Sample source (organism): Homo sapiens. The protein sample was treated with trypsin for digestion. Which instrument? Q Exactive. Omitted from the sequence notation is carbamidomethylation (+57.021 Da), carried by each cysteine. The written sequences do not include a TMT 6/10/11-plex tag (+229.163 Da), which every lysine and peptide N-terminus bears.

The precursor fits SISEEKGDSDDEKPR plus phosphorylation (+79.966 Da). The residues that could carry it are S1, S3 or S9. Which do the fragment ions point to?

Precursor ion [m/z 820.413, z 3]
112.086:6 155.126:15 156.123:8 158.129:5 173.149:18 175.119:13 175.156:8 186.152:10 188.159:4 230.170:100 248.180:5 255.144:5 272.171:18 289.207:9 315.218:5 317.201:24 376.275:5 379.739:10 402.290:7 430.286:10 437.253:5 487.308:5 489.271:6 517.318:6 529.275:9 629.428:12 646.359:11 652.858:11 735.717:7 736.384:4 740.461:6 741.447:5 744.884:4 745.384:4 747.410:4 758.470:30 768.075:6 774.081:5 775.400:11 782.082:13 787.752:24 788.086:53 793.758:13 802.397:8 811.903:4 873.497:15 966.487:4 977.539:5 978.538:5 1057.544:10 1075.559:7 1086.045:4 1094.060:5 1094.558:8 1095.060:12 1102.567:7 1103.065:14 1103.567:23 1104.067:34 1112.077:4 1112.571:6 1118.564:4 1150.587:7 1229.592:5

On the basis of b4+ at 646.359, b8++ at 652.858 and b5+ at 775.400, the site that fits is S9, not S3. For b1+ at 317.201, b4+ at 646.359 and b8++ at 652.858, S9 gives a match and placement on S1 gives none. With the modification at S9, the peptide reads SISEEKGDS[+79.9663]DDEKPR.

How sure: 99%
Fragment annotation:
112.086 → R-NH3 immonium
175.119 → y1+
230.170 → tag ion
255.144 → y2-NH3+
272.171 → y2+
289.207 → a1+
315.218 → y3++
317.201 → b1+
379.739 → y4++
402.290 → a2+
430.286 → b2+
437.253 → y5++
517.318 → b3+
529.275 → y7-H3PO4++
629.428 → y3+
646.359 → b4+
652.858 → b8++
740.461 → y4-H2O+
741.447 → y4-NH3+
744.884 → b10-H3PO4++
745.384 → b10-H3PO4++ isotope
747.410 → a5+
758.470 → y4+
775.400 → b5+
787.752 → parent-H3PO4+++
788.086 → parent-H3PO4+++ isotope
802.397 → b11-H3PO4++
873.497 → y5+
966.487 → y13-H3PO4++
1057.544 → y7-H3PO4+
1094.060 → b14-H3PO4++
1094.558 → b14-H3PO4++ isotope
1095.060 → b14-H3PO4++ 2nd isotope
1229.592 → y9-H3PO4+